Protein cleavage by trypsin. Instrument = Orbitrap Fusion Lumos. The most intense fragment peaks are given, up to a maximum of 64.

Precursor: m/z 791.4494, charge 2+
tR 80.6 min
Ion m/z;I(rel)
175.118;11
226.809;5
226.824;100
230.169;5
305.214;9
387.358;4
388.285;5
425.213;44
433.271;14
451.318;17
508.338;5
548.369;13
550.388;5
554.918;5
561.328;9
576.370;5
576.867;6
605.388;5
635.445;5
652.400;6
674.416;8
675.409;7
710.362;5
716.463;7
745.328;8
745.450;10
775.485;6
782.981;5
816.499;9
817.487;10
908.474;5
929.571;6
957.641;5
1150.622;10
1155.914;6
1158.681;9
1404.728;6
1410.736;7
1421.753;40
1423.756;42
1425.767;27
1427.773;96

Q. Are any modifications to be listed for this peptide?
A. Yes, it has a TMTpro tag on the N-terminus.

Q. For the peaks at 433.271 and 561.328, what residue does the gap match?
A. Observed 128.057, residue mass 128.059, matched to glutamine (Q).

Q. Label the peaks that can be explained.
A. 175.118 = y1; 305.214 = tag ion; 425.213 = y3; 433.271 = b1; 561.328 = b2; 674.416 = b3; 745.450 = b4; 908.474 = y8; 929.571 = b6

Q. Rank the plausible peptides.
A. [TMTpro]-QQLAALIDSYR, very strong

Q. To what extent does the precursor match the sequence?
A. With a calculated m/z of 791.4496, the error comes to -0.3 ppm.

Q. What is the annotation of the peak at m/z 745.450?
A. The peak at m/z 745.450 comes from b4, that is, the first 4 residues (QQLA), charge 1+.